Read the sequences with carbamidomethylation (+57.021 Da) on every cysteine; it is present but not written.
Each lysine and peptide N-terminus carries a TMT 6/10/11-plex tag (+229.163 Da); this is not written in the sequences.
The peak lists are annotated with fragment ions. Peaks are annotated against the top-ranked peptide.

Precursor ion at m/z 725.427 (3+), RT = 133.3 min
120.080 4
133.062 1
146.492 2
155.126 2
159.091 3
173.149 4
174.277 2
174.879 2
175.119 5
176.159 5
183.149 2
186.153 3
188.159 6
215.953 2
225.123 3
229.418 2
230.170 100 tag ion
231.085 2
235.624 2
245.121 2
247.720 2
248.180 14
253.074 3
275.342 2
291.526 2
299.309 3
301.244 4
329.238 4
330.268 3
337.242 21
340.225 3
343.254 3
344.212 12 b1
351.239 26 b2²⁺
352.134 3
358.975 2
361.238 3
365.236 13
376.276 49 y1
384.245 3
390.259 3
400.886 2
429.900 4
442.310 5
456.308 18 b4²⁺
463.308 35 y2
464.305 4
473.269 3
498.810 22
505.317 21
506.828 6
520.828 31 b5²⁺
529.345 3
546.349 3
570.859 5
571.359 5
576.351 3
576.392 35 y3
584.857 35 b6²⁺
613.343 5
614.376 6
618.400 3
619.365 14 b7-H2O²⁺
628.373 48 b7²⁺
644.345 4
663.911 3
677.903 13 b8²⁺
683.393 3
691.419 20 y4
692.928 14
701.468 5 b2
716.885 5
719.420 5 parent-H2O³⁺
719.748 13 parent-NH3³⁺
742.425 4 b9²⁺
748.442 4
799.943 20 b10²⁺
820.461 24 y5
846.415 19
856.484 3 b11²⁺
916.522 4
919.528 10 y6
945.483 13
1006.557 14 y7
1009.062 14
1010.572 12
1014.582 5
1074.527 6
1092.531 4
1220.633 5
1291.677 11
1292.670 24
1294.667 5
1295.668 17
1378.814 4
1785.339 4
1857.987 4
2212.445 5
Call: NKPLEQSVEDLSK 99%
PTMs: only the fixed ones | Calculated monoisotopic mass: 2173.2563 Da | Explained intensity: 55% | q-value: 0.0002 | Protein match: Formin-like protein 1 (FMNL1, O95466) | Protein positions: 178-190 | Protein's organism: Homo sapiens | Neutral mass: 2173.259 Da | Order not fixed by the main ion series: P3-L4

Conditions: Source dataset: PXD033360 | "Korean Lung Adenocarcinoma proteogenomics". Sample species: Homo sapiens. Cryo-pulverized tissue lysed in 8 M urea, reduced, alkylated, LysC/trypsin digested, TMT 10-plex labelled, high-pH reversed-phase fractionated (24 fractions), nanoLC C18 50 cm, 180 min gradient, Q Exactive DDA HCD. Recorded for this sample: material: lung tissue; clinical group: never-smoker lung adenocarcinoma without EGFR or ALK alteration; extract: tryptic peptides, high-pH reversed-phase fraction, global proteome; fraction: 16. Proteins were proteolysed with trypsin. The fragmentation method was HCD, and the measurements were made on Q Exactive.